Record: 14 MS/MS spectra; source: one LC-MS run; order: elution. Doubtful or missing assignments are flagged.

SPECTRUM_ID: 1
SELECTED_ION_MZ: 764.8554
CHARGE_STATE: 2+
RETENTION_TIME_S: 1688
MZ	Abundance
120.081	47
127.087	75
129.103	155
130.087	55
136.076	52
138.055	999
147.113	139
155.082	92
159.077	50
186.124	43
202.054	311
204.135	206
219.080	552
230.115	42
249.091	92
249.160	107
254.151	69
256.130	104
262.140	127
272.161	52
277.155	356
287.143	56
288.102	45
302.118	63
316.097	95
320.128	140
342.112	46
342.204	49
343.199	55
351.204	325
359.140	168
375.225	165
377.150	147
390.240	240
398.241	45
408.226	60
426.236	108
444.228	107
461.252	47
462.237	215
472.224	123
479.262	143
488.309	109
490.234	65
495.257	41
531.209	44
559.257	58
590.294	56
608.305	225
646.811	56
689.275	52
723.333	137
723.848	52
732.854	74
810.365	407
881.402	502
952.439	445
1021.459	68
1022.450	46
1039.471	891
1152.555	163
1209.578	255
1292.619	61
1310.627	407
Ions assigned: no assignments
Sequences that fit: unknown
Precursor neutral mass: 1527.696 Da

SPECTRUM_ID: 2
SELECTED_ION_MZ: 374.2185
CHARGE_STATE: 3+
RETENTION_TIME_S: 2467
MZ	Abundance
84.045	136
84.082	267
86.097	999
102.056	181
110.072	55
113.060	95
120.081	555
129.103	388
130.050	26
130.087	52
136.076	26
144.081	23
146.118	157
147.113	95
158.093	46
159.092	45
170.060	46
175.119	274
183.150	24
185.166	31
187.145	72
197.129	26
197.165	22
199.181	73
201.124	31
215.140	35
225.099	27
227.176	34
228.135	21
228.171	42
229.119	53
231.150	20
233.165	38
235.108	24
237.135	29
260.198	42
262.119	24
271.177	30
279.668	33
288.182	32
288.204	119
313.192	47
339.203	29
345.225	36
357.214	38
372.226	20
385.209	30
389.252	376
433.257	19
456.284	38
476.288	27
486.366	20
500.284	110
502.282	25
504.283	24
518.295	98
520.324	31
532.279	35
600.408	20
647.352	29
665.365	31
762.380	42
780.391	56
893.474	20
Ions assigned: no assignments
Sequences that fit: not identified
Precursor neutral mass: 1119.634 Da

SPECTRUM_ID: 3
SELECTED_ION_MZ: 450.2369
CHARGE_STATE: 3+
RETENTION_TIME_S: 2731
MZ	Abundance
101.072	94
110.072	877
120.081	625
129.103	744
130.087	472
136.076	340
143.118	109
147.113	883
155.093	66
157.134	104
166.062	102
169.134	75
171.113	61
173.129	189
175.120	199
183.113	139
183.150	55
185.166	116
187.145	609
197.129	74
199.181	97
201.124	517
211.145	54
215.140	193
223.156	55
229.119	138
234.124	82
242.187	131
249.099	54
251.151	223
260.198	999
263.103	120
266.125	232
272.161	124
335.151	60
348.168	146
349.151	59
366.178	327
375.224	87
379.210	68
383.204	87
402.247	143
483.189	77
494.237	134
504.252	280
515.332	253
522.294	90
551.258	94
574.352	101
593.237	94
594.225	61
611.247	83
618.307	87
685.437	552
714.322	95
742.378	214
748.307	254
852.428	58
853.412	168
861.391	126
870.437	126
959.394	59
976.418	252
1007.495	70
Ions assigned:
101.072 → Imm-Q
110.072 → Imm-H
120.081 → Imm-F
129.103 → y_1-H2O
130.087 → y_1-NH3
136.076 → Imm-Y
147.113 → y_1
201.124 → a_2
223.156 → internal IH-CO
229.119 → b_2
242.187 → y_2-H2O
251.151 → internal IH
260.198 → y_2
263.103 → internal FD
266.125 → internal HQ
349.151 → internal QGY
366.178 → internal DIH
375.224 → y_3
379.210 → internal IHQ
483.189 → internal GYFD
494.237 → internal DIHQ
504.252 → y_8(2+)
522.294 → y_4
618.307 → y_10(2+)
742.378 → y_6
852.428 → y_7-H2O
853.412 → y_7-NH3
870.437 → y_7
1007.495 → y_8
Sequences that fit:
  LDIHQGYFDLK (very high)
Precursor neutral mass: 1347.689 Da | Cleavage: one end was not made by the enzyme | Order not shown by the fragments: G6-Y7

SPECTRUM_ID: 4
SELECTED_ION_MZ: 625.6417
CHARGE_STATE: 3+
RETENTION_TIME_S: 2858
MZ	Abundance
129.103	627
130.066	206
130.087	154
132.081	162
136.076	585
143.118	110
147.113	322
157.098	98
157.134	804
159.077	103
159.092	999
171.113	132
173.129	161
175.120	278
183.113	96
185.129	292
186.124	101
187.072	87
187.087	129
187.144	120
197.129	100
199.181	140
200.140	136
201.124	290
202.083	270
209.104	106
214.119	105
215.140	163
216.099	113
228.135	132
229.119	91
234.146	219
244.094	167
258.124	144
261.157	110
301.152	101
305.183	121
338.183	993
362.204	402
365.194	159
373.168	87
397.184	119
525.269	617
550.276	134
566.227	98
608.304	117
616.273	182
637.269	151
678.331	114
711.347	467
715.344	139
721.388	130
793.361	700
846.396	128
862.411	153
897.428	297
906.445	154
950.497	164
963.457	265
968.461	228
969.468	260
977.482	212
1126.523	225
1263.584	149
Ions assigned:
129.103 → a_2
130.087 → y_1-NH3
136.076 → Imm-Y
147.113 → y_1
157.098 → b_2
159.092 → Imm-W
200.140 → a_3
201.124 → y_2-NH3
228.135 → b_3
365.194 → b_4
397.184 → b_8(2+)
550.276 → b_6
678.331 → b_7
793.361 → b_8
906.445 → b_9
968.461 → y_8
969.468 → y_8 M+1
Sequences that fit:
  GVAHGQQDISWWYGAAK via the M+1 peak (very high)
Precursor neutral mass: 1873.903 Da (M+1 peak) | Order not shown by the fragments: G1-V2, G5-Q6, S10-A16

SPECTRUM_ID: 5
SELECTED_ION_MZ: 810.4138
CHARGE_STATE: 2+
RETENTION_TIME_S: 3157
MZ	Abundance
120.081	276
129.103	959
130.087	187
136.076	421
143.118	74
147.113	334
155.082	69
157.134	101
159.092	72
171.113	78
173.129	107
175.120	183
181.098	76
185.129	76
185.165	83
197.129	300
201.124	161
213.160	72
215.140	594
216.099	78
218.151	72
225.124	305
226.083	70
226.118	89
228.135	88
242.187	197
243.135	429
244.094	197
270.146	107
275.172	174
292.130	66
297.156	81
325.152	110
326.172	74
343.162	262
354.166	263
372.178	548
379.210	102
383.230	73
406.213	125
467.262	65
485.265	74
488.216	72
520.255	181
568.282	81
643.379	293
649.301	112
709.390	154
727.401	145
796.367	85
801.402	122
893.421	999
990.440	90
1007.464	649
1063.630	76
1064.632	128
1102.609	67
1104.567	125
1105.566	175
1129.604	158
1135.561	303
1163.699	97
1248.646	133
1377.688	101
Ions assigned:
120.081 → Imm-F
129.103 → y_1-H2O
130.087 → y_1-NH3
147.113 → y_1
201.124 → y_2-NH3
215.140 → a_2
216.099 → internal EN-CO
218.151 → y_2
225.124 → b_2-H2O
226.083 → internal EN-H2O
242.187 → internal LK
243.135 → b_2
244.094 → internal EN
275.172 → y_3
354.166 → b_3-H2O
372.178 → b_3
406.213 → y_4
485.265 → b_4
488.216 → internal NPFE
520.255 → y_5
568.282 → y_10(2+)
649.301 → y_6
709.390 → b_6-H2O
727.401 → b_6
796.367 → y_7
801.402 → prec-H2O(2+)
893.421 → y_8
990.440 → y_9-NH3
1007.464 → y_9
1135.561 → y_10
1248.646 → y_11
1377.688 → y_12
Sequences that fit:
  E[Methyl]VELKNPFENMGAK (high)
Precursor neutral mass: 1618.813 Da | Order not shown by the fragments: E1-V2

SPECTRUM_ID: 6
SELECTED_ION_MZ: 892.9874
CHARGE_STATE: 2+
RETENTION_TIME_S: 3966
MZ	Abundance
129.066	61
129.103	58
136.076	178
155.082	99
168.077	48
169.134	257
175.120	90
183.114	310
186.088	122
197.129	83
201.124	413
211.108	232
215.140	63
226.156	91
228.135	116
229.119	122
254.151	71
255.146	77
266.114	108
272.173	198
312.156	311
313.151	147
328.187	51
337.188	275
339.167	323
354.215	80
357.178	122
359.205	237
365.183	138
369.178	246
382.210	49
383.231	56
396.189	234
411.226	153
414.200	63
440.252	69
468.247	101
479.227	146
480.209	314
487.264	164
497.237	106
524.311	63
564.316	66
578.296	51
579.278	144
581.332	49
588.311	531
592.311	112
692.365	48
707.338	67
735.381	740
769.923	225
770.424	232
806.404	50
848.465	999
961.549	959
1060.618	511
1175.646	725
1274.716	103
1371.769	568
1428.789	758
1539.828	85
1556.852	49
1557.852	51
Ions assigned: no assignments
Sequences that fit: no peptide assigned
Precursor neutral mass: 1783.960 Da

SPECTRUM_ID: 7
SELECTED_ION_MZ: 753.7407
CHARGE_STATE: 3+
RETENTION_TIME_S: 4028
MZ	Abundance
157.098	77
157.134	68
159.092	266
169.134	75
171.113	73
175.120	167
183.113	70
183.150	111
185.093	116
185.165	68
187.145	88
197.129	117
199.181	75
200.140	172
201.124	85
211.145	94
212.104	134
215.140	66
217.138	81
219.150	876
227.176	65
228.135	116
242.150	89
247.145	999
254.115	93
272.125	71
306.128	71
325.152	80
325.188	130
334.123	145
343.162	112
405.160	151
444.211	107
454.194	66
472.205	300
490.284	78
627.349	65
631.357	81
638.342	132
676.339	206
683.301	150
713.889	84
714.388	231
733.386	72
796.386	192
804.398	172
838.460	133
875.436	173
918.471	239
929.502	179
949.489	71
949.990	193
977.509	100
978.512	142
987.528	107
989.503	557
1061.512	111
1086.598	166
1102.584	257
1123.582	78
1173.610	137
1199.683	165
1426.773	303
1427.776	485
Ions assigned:
219.150 → a_2
242.150 → internal IAG
247.145 → b_2
254.115 → internal PSS-H2O
272.125 → internal PSS
325.188 → internal PNL
343.162 → internal PSSA
472.205 → internal PSSAE
490.284 → y_4
627.349 → y_5
713.889 → y_13(2+)
714.388 → y_6
918.471 → y_8
949.489 → y_18(2+)
949.990 → y_18(2+) M+1
989.503 → y_9
1102.584 → y_10
1426.773 → y_13
1427.776 → y_13 M+1
Sequences that fit:
  VFIPSSAEPNLIAGFSHETIK via the M+2 peak (very high)
Precursor neutral mass: 2258.200 Da (M+2 peak) | Order not shown by the fragments: V1-F2, P4-E8, P9-L11, G14-F15, E18-K21

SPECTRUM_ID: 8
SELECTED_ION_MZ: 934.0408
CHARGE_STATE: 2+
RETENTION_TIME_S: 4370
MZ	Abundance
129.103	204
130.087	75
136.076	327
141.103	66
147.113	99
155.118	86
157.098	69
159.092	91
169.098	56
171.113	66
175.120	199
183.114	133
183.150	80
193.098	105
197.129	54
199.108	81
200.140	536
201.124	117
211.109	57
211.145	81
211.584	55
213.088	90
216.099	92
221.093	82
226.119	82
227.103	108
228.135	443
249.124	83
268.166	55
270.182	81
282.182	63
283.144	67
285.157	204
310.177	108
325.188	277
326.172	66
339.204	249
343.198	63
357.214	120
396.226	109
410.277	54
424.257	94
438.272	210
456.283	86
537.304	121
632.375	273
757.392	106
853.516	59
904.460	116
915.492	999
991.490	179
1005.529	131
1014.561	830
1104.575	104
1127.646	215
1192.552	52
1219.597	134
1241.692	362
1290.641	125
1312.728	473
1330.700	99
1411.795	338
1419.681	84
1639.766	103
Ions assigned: no assignments
Sequences that fit: not identified
Precursor neutral mass: 1866.067 Da

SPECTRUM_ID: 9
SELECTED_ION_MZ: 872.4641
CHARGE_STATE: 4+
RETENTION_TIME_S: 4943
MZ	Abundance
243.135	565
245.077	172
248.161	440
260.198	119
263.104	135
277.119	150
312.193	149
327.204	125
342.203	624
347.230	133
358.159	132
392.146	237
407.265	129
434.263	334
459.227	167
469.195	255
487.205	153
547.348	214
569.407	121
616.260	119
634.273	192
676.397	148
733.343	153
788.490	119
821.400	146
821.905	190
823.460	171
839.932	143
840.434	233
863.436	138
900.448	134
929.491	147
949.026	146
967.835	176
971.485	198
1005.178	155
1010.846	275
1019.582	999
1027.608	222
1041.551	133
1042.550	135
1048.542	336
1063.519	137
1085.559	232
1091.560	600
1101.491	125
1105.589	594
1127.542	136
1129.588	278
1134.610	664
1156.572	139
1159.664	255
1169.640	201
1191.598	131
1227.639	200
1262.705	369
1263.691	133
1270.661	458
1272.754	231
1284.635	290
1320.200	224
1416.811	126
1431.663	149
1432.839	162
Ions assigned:
248.161 → y_2
327.204 → internal KPT
347.230 → y_3
392.146 → internal EDF
434.263 → y_4
459.227 → internal DPVF
487.205 → internal EIED
547.348 → y_5
676.397 → y_6
823.460 → y_7
1019.582 → y_9
1134.610 → y_10
1262.705 → y_11
Sequences that fit:
  TLEIEDFVSDKPTDLSVYGLKDPVFEISVTK via the M+2 peak (high)
Precursor neutral mass: 3485.827 Da (M+2 peak) | Order not shown by the fragments: T1-L20, P23-V24, T30-K31

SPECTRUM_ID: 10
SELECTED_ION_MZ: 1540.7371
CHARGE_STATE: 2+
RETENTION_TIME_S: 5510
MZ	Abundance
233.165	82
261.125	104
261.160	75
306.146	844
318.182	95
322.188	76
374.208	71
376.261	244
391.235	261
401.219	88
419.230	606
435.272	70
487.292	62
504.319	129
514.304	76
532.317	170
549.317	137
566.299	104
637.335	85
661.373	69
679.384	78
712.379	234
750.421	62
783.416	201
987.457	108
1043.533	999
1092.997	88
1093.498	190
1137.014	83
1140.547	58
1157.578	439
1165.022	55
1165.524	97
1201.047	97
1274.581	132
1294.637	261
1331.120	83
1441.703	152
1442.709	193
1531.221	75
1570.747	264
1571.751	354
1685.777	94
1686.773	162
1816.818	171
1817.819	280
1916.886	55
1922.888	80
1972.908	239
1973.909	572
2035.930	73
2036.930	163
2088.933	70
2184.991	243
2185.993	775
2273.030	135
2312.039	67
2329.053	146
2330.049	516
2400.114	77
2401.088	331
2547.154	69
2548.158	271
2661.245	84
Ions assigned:
233.165 → internal FI-CO
261.125 → internal PY
261.160 → internal FI
306.146 → b_3
318.182 → internal GFI
322.188 → y_2
391.235 → a_4
401.219 → b_4-H2O
419.230 → b_4
435.272 → y_3
504.319 → a_5
514.304 → b_5-H2O
532.317 → b_5
549.317 → y_4
661.373 → b_6-H2O
679.384 → b_6
712.379 → y_5
750.421 → b_7
783.416 → y_6
1043.533 → y_8
1092.997 → y_18(2+)
1093.498 → y_18(2+) M+1
1140.547 → y_9-NH3
1157.578 → y_9
1165.022 → y_20(2+)
1165.524 → y_20(2+) M+1
1294.637 → y_10
1441.703 → y_11
1442.709 → y_11 M+1
1531.221 → prec-NH3(2+)
1570.747 → y_12
1571.751 → y_12 M+1
1685.777 → y_13
1686.773 → y_13 M+1
1816.818 → y_14
1817.819 → y_14 M+1
1972.908 → y_16
1973.909 → y_16 M+1
2035.930 → b_19
2036.930 → b_19 M+1
2184.991 → y_18
2185.993 → y_18 M+1
2329.053 → y_20
2330.049 → y_20 M+1
2547.154 → y_22
2548.158 → y_22 M+1
Sequences that fit:
  TGFIIFAGSPDGVMDEFHNPYAYNLFR via the M+2 peak (very high)
Precursor neutral mass: 3079.460 Da (M+2 peak) | Order not shown by the fragments: T1-F3, G8-S9, P10-D11, G12-V13, P20-Y21, F26-R27

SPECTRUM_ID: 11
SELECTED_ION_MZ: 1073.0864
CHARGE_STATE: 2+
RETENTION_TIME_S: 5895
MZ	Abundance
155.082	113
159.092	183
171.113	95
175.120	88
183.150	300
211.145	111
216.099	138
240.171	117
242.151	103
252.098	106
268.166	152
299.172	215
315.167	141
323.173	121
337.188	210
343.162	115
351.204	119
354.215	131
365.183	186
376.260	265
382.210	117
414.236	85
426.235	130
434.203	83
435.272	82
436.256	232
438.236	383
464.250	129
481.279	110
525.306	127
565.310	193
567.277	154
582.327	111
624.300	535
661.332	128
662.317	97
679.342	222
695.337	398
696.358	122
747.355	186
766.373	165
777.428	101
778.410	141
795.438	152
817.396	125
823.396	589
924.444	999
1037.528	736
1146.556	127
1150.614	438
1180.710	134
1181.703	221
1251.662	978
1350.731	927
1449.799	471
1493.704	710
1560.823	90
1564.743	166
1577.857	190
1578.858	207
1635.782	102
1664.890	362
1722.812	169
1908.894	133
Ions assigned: no assignments
Sequences that fit: no reliable match
Precursor neutral mass: 2144.158 Da

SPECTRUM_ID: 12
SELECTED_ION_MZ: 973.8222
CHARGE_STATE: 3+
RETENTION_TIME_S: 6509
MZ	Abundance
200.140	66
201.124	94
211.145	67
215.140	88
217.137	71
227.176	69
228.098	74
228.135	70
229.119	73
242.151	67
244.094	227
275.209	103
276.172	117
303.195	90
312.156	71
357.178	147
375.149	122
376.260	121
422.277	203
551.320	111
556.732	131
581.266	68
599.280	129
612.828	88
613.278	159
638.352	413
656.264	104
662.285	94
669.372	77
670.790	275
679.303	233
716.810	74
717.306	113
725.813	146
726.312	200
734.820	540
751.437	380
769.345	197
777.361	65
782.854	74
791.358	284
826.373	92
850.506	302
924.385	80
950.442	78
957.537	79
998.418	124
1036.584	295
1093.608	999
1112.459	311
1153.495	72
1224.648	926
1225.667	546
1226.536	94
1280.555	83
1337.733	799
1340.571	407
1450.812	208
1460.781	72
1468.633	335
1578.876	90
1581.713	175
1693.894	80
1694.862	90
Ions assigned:
200.140 → internal NI-CO
201.124 → internal IS
227.176 → internal II
228.098 → b_3-H2O
228.135 → internal NI
229.119 → internal ID
242.151 → internal QI
244.094 → internal DQ
275.209 → y_2
276.172 → internal FK
357.178 → internal IDQ
375.149 → internal MGW
422.277 → y_3
551.320 → y_4
556.732 → b_12(2+)
612.828 → y_10(2+)
613.278 → b_13(2+)
638.352 → y_5
656.264 → b_7
669.372 → y_11(2+)
670.790 → b_14(2+)
725.813 → b_15-H2O(2+)
726.312 → b_15-NH3(2+)
734.820 → b_15(2+)
751.437 → y_6
769.345 → b_8
782.854 → b_16-NH3(2+)
791.358 → b_16(2+)
826.373 → b_9
850.506 → y_7
998.418 → b_11
1036.584 → y_8
1093.608 → y_9
1112.459 → b_12
1224.648 → y_10
1337.733 → y_11
1340.571 → b_14
1450.812 → y_12
1468.633 → b_15
1578.876 → y_13
1581.713 → b_16
1693.894 → y_14
Sequences that fit:
  STGGDTHLGGDNIDQIIMGWVISEFKK via the M+1 peak (very high)
Precursor neutral mass: 2918.445 Da (M+1 peak) | Order not shown by the fragments: S1-H7, G10-D11

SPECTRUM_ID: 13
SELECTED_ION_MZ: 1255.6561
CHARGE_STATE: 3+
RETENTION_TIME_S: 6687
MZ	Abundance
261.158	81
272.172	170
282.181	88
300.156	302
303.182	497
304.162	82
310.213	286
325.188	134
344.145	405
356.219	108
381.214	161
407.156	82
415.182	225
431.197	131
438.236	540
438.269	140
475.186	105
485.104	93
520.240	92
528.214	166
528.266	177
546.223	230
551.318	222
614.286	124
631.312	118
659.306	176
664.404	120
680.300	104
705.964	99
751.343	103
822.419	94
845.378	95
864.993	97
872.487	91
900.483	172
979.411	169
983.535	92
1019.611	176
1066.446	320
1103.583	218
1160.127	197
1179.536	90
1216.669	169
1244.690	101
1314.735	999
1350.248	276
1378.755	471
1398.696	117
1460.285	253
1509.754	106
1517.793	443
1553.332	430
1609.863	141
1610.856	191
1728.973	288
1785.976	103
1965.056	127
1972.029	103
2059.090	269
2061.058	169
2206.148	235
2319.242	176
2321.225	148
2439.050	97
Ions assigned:
261.158 → internal LF
300.156 → internal DIA
310.213 → internal PVI
325.188 → internal GAPV
344.145 → internal LDD
356.219 → internal LLE
381.214 → y_3
407.156 → internal AN[Deamidated]YG
415.182 → internal DDIA
431.197 → b_4
438.236 → y_4
475.186 → internal MLDD
528.214 → b_5-H2O
546.223 → b_5
551.318 → y_5
631.312 → a_6
659.306 → b_6
664.404 → y_6
845.378 → b_8
864.993 → y_15(2+)
1019.611 → y_9
1103.583 → y_20(2+)
1160.127 → y_21(2+)
1216.669 → y_22(2+)
1314.735 → y_24(2+)
1350.248 → y_25(2+)
1378.755 → y_26(2+)
1460.285 → y_27(2+)
1517.793 → y_28(2+)
1553.332 → y_29(2+)
1609.863 → y_30(2+)
1728.973 → y_15
2059.090 → y_19
2206.148 → y_20
2319.242 → y_21
Sequences that fit:
  AMLDDIAN[Deamidated]YGAPVILFSGGEPLMRPDLLELIGYAK via the M+1 peak (high)
Precursor neutral mass: 3763.946 Da (M+1 peak) | Order not shown by the fragments: A1-D4, P12-V13, S17-E20, P21-D26, L27-E29, Y33-K35

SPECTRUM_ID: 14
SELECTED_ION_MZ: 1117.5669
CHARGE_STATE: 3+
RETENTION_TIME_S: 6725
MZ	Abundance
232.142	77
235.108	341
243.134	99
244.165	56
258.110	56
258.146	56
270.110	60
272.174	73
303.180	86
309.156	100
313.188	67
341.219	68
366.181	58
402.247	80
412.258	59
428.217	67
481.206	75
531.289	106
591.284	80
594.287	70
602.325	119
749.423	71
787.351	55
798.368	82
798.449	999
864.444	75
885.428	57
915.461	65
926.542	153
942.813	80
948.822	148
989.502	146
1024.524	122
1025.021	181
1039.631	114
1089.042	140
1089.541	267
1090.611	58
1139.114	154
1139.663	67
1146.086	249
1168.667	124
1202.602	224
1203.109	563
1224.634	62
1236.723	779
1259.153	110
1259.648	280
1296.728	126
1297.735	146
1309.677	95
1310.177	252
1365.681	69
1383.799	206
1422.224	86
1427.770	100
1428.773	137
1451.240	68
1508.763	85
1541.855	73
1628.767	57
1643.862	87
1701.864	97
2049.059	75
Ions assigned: no assignments
Sequences that fit: no reliable match
Precursor neutral mass: 3349.679 Da

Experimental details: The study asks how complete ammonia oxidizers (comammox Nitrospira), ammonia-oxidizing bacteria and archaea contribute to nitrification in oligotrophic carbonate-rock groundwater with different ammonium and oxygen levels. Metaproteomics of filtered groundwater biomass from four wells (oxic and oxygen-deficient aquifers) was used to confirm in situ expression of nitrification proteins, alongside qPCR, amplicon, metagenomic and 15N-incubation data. Groundwater filtered on 0.2 µm filters; phenol-chloroform protein extraction, SDS-PAGE, in-gel trypsin digestion; nanoLC-MS/MS on Q Exactive HF with TriVersa NanoMate chip coupling; search against metagenome-assembled genome proteins. Recorded for this sample: material: groundwater filter biomass (0.2 µm); setting: karstic carbonate rock aquifer groundwater; extract: phenol-chloroform protein extract, in-gel tryptic digest. For digestion, trypsin was used. Instrument and fragmentation method: Q Exactive HF, HCD.